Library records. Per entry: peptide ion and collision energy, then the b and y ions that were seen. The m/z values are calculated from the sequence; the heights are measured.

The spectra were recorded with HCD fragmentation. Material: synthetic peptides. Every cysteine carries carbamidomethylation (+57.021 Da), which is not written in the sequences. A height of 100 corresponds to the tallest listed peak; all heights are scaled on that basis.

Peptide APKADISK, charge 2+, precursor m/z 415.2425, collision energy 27
[379.724, 100] "y7^2"
[661.388, 31] "y6"
[533.293, 24] "y5"
[147.113, 18] "y1"
[331.198, 14] "y6^2"
[347.229, 13] "y3"
[169.097, 11] "b2"
[234.145, 11] "y2"
[483.256, 9] "b5"
[758.441, 9] "y7"
[596.340, 6] "b6"
[683.372, 6] "b7"
[462.256, 4] "y4"
[297.192, 2] "b3"
[368.229, 1] "b4"

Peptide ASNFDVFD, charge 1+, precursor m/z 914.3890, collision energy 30
[535.215, 100] "b5"
[273.119, 61] "b3"
[634.283, 47] "b6"
[420.188, 42] "b4"
[281.113, 40] "y2"
[159.076, 16] "b2"

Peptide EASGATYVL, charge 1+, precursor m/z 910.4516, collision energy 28
[680.289, 100] "b7"
[517.225, 74] "b6"
[779.357, 65] "b8"
[416.178, 58] "b5"
[231.170, 35] "y2"
[345.140, 19] "b4"
[495.281, 12] "y4"
[201.087, 9] "b2"
[288.119, 7] "b3"
[394.234, 7] "y3"
[710.372, 5] "y7"

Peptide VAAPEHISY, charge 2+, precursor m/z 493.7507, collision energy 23
[816.389, 100] "y7"
[745.352, 92] "y6"
[171.113, 85] "b2"
[408.698, 50] "y7^2"
[887.426, 39] "y8"
[242.150, 35] "b3"
[373.179, 19] "y6^2"
[182.081, 10] "y1"
[269.113, 9] "y2"
[805.420, 8] "b8"
[718.388, 7] "b7"
[403.214, 5] "b8^2"
[519.256, 5] "y4"
[444.217, 3] "y8^2"
[648.299, 3] "y5"
[359.698, 2] "b7^2"
[605.304, 2] "b6"

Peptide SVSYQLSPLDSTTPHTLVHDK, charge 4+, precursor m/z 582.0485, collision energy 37
[946.510, 100] "y8"
[187.108, 69] "b2"
[399.199, 60] "y3"
[262.140, 42] "y2"
[780.904, 39] "y14^2"
[675.836, 38] "y12^2"
[473.759, 35] "y8^2"
[712.399, 35] "y6"
[147.113, 31] "y1"
[565.262, 27] "b5"
[618.323, 25] "y11^2"
[498.267, 23] "y4"
[732.378, 21] "y13^2"
[274.140, 20] "b3"
[849.458, 20] "y7"
[1350.665, 19] "y12"
[611.351, 17] "y5"
[1047.558, 17] "y9"
[678.346, 16] "b6"
[425.233, 14] "y7^2"
[1235.638, 14] "y11"
[1148.606, 13] "y10"
[520.939, 12] "y14^3"
[824.420, 9] "y15^2"
[437.203, 8] "b4"
[524.283, 8] "y9^2"
[765.378, 6] "b7"
[1090.542, 5] "b10"
[1463.749, 4] "y13"

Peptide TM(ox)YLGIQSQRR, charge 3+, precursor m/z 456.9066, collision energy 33
[560.815, 100] "y9^2"
[479.283, 29] "y8^2"
[422.741, 25] "y7^2"
[249.090, 10] "b2"
[175.119, 9] "y1"
[634.332, 6] "y10^2"
[412.154, 2] "b3"
[337.688, 1] "y5^2"
[394.230, 1] "y6^2"
[674.369, 1] "y5"

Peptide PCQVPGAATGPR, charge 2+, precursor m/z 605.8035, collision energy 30
[726.389, 100] "y8"
[386.149, 36] "b3"
[258.091, 21] "b2"
[485.218, 21] "b4"
[953.516, 19] "y10"
[825.458, 13] "y9"
[1113.547, 4] "y11"
[557.277, 3] "y11^2"
[629.337, 3] "y7"
[363.698, 2] "y8^2"
[501.278, 1] "y5"

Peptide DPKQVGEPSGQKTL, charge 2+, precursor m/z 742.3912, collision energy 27
[684.878, 100] "y13^2"
[636.351, 8] "y12^2"
[730.409, 8] "y7"
[916.473, 6] "y9"
[676.844, 4] "b13^2"
[754.373, 4] "b7"
[341.182, 3] "b3"
[568.309, 3] "b5"
[1015.542, 3] "y10"
[1143.600, 3] "y11"
[361.245, 2] "y3"
[469.241, 2] "b4"
[626.320, 1] "b12^2"
[1123.538, 1] "b11"